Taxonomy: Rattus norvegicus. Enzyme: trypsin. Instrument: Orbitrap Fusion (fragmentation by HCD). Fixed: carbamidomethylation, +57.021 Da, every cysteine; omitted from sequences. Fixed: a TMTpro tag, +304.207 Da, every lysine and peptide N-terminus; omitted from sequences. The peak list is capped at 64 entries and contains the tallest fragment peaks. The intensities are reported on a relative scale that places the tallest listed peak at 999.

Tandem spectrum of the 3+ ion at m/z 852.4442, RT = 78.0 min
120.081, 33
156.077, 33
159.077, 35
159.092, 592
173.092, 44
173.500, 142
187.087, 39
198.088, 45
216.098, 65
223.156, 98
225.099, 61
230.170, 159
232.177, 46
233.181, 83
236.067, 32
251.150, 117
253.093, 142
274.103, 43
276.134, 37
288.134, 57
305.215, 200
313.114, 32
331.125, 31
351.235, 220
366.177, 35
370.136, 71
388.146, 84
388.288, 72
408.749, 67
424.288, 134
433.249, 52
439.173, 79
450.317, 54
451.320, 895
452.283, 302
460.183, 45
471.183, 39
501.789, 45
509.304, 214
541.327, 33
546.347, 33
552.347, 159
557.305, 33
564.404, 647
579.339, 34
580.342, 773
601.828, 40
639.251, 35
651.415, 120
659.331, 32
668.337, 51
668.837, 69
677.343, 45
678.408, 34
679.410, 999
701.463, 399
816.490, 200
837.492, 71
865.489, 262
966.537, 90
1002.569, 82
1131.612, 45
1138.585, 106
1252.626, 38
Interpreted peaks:
ion	m/z
y1+ +K	451.320
y2+ +L	564.404
y3+ +H	701.463
y3++	351.235
y4+ +D	816.490
y4++	408.749
y5+ +W	1002.569
y5++	501.789
y6+ +E	1131.612
y7++ +A	601.828
y14+++	659.331
b1+ +F	452.283
b2+ +G	509.304
b3+ +A	580.342
b4+ +V	679.410
b5+ +W	865.489
b6+ +T	966.537
b8+ +GD	1138.585
b9+ +N	1252.626
y6-H2O++	557.305
a1+	424.288
a3+	552.347
a4+	651.415
a5+	837.492
int. TG	159.077
int. TA	173.092
int. NT-H2O	198.088
int. NT	216.098
int. HL-CO	223.156
int. DH-CO	225.099
int. HL	251.150
int. DH	253.093
int. TGD	274.103
int. WT	288.134
int. DNT-H2O	313.114
int. DNT	331.125
int. DHL	366.177
int. TGDN	388.146
int. WDH	439.173
int. WTGD	460.183
immonium F	120.081
immonium W	159.092
intact tag	305.215
Best candidate: FGAVWTGDNTAEWDHLK
Estimated confidence: 99%
Mods: only the fixed ones
Chemical formula: C105[13C]14H173N25[15N]4O33
Monoisotopic mass: 2554.3102 Da
Share of listed intensity explained: 87%
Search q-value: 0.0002
Neutral mass: 2554.311 Da